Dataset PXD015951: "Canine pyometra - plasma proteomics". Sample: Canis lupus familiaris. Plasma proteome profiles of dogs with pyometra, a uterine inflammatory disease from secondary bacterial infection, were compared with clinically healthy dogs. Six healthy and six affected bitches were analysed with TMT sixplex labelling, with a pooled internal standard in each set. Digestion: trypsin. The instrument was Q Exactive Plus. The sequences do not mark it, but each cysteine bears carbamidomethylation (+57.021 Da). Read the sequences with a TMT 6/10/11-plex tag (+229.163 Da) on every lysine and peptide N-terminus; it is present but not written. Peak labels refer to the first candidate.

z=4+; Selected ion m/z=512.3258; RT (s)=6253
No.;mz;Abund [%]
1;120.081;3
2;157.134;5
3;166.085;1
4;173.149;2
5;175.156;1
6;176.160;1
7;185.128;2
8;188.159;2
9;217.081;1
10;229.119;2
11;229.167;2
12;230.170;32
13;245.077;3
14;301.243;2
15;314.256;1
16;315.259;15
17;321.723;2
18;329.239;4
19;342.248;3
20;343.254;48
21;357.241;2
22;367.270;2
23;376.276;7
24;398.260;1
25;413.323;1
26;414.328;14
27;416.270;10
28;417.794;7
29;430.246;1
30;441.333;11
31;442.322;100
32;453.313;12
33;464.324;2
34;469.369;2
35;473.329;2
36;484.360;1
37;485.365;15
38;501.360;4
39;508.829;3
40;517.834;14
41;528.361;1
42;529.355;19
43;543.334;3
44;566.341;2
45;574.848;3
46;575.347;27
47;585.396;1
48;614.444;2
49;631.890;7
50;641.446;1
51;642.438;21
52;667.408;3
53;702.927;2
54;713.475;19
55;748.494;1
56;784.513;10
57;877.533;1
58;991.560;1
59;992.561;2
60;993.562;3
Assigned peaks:
- cleaved tag, 230.170
- a1, 301.243
- b1, 329.239
- y2++, 367.270
- y1, 376.276
- b2-H2O, 398.260
- b2, 416.270
- y3++, 417.794
- y4++, 453.313
- a3, 501.360
- y5-H2O++, 508.829
- y5++, 517.834
- b3, 529.355
- y6-H2O++, 566.341
- y6++, 575.347
- a4, 614.444
- y7++, 631.890
- b4, 642.438
- y8++, 667.408
- y9++, 702.927
- b5, 713.475
- b6, 784.513
Candidate: VSLLAAIDEATKK - 99%
Formula: C84[13C]12H167N18[15N]3O26
Calculated monoisotopic mass: 2045.2705 Da
Precursor mass error: +1.8 ppm
Intensity explained: 44%
Bonds covered: 12 of 12
Species: Canis lupus